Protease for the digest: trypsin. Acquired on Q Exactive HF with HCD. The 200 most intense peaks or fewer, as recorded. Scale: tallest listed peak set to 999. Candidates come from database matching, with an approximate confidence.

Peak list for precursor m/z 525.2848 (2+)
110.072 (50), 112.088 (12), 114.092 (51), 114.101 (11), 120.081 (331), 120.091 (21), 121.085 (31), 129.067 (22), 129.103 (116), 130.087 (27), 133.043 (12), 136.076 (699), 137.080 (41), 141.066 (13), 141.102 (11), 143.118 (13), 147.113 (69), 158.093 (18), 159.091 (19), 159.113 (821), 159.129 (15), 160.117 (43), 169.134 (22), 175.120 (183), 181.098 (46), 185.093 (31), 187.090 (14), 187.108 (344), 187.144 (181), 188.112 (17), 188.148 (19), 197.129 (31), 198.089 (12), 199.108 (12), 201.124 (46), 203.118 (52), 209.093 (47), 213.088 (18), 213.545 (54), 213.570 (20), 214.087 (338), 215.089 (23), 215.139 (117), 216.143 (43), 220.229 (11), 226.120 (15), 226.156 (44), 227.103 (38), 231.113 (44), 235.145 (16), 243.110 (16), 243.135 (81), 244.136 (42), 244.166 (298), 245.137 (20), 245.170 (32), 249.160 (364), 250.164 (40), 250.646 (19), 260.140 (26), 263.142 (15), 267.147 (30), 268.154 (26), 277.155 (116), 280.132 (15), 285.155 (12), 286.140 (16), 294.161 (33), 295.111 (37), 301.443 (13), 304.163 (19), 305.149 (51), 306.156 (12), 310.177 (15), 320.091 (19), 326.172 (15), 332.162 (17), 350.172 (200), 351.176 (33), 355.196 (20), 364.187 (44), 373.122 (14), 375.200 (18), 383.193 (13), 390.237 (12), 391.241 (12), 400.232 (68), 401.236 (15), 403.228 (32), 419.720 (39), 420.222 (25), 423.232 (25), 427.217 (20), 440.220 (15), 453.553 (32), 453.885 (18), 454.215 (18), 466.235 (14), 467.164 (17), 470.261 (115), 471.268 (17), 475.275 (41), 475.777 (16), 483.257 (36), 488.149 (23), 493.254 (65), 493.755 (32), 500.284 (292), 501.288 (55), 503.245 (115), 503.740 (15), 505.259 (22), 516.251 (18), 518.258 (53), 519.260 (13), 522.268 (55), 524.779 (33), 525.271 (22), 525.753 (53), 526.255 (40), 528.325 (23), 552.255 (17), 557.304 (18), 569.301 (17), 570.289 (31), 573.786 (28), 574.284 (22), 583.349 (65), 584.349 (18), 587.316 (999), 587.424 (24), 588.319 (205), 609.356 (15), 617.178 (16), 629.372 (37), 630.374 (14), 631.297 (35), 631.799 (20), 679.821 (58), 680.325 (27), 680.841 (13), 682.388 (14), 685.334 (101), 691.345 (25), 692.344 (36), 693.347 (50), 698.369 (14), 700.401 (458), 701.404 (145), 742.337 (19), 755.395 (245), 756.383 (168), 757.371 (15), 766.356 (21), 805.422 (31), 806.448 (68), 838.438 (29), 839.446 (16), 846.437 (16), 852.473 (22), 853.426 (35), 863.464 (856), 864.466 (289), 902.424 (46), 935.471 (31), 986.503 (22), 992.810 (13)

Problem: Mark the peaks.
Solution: 112.088 Imm-R-NH3, 136.076 Imm-Y, 137.080 Imm-Y 13C, 158.093 y1-NH3, 159.113 a2, 160.117 a2 13C, 169.134 int PV-CO, 175.120 y1, 185.093 int SP, 187.108 b2, 188.112 b2 13C, 197.129 int PV, 201.124 int IS, 235.145 int VY-CO, 249.160 int YI-CO, 250.164 int YI-CO 13C, 250.646 y4++, 263.142 int VY, 277.155 int YI, 285.155 y5-H2O++, 294.161 y5++, 304.163 y2, 326.172 int PVE, 332.162 b3-H2O, 350.172 b3, 351.176 b3 13C, 364.187 int YIS, 403.228 y3, 423.232 y7-H2O++, 483.257 y4-NH3, 500.284 y4, 501.288 y4 13C, 569.301 y5-H2O, 570.289 y5-NH3, 587.316 y5, 588.319 y5 13C, 682.388 y6-H2O, 700.401 y6, 701.404 y6 13C, 846.437 y7-NH3, 863.464 y7, 864.466 y7 13C

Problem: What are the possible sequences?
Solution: {"SVYISPVER": 0.99}

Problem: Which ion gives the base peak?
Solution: m/z 587.316 = y5; the last 5 residues (SPVER), charge 1+.